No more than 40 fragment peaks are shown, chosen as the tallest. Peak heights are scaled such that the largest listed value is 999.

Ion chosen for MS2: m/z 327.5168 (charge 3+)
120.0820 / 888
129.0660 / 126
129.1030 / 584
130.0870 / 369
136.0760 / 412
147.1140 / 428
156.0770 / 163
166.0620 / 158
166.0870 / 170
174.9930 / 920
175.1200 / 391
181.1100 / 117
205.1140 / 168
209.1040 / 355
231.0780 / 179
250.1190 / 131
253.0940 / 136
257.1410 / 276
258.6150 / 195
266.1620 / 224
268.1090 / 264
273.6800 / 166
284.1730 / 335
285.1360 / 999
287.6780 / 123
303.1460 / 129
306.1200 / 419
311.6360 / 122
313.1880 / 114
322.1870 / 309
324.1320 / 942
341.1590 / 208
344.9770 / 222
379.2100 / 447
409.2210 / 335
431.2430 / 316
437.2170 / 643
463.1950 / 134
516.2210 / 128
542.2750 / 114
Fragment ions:
y1: 147.1140
y2: 284.1730
y3: 431.2430
b2: 209.1040
b3: 324.1320
b4: 437.2170
y1-H2O: 129.1030
y1-NH3: 130.0870
y2-H2O: 266.1620
b3-H2O: 306.1200
a2: 181.1100
a4: 409.2210
Imm-F: 120.0820
Peptide: HADIIFHK, confident, 99%
PTMs: none; Elemental formula: C46H69N13O11; Bond coverage: 6 of 7; Observed mass: 979.529 Da; Order taken from the database: H1-A2

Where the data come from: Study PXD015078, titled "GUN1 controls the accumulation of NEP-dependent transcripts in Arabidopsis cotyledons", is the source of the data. The specimen is from Arabidopsis thaliana. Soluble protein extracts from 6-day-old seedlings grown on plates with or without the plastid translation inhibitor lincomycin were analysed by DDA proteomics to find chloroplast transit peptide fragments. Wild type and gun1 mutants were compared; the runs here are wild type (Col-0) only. Protein digestion was performed with trypsin. Tandem mass spectra were obtained on Q Exactive.